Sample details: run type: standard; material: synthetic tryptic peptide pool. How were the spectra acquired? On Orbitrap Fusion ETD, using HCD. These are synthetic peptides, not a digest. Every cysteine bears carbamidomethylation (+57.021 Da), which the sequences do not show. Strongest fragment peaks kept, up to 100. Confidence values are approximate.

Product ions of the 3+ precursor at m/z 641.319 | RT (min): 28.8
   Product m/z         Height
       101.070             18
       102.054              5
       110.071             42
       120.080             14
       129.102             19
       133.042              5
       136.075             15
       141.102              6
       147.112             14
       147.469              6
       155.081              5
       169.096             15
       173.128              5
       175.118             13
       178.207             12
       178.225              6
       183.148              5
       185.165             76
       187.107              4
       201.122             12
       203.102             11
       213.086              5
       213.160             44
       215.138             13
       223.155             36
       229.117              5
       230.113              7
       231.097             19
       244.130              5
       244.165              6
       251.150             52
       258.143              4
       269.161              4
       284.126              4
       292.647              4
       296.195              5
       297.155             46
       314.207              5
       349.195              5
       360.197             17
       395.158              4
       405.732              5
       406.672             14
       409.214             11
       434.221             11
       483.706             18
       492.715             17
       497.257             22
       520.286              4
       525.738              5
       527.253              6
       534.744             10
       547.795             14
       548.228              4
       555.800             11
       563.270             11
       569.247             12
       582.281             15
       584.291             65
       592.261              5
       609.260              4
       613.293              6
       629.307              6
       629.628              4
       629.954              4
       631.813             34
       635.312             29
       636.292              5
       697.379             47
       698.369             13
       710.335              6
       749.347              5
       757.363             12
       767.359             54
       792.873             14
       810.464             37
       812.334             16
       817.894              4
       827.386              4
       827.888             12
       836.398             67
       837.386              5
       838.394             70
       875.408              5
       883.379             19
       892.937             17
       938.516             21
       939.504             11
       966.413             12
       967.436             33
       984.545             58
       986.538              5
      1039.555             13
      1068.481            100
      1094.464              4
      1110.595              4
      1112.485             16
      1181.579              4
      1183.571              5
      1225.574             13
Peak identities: 836.398 = y15^2+; 584.291 = y5; 251.150 = b2; 697.379 = y6; 110.071 = Imm-H; 810.464 = y7; 223.155 = a2; 635.312 = precursor-H2O^3+; 497.257 = y4; 938.516 = y8; 883.379 = b8; 101.070 = Imm-Q; 483.706 = b9-H2O^2+; 892.937 = y16^2+; 492.715 = b9^2+; 360.197 = y3; 1112.485 = b10; 812.334 = b7; 406.672 = b7^2+; 792.873 = y14^2+; 1039.555 = y9; 1225.574 = b11; 175.118 = y1; 569.247 = b5; 966.413 = b9-H2O; 757.363 = y13^2+; 201.122 = LS internal; 827.888 = y15-NH3^2+; 555.800 = y10^2+; 939.504 = y8 isotope; 409.214 = b4; 230.113 = TQ internal; 613.293 = b11^2+; 296.195 = LLS-H2O internal; 314.207 = LLS internal; 405.732 = y7^2+; 173.128 = LS-CO internal; 349.195 = y6^2+; 133.042 = Imm-C(cam); 1110.595 = y10; 548.228 = b10-NH3^2+; 1094.464 = b10-H2O; 827.386 = y15-H2O^2+; 284.126 = y5-NH3^2+; 520.286 = y9^2+; 292.647 = y5^2+
Possible identities: {"HLSACQDATQLLSHGQR": "99%"}
Modifications: only the fixed ones
Calculated mass: 1920.9224 Da
Matched intensity: 48%
Backbone bonds with an ion: 14 of 16
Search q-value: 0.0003
Precursor neutral mass: 1920.935 Da
Stretches of unproven order: Q6-D7, G15-Q16